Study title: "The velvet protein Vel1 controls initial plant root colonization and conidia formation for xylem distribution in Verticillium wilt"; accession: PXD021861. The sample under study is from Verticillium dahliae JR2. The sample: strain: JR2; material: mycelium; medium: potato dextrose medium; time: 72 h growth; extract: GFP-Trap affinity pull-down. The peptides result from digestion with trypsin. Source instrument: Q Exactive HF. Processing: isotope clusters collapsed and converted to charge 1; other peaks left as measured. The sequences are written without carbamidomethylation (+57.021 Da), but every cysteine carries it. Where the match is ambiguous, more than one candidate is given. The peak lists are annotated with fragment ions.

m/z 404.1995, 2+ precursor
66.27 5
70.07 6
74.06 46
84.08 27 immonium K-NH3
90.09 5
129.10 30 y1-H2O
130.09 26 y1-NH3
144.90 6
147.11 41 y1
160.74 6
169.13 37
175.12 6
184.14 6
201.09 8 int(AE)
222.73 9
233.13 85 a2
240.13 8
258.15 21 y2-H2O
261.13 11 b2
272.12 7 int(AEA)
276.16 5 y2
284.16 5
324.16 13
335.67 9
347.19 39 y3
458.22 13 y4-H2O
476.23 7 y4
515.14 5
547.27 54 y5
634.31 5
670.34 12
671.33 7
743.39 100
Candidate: M[+15.9949]LAEAEK 99%
Elemental formula: C33H58N8O13S | Calculated mass: 806.3844 Da | Error: +0.1 ppm | Share of listed intensity explained: 56% | Cleavages seen: 5 of 6 | Protein: Hsp70-like protein (BJF96_g302, A0A2J8E5I6) | Organism: Verticillium dahliae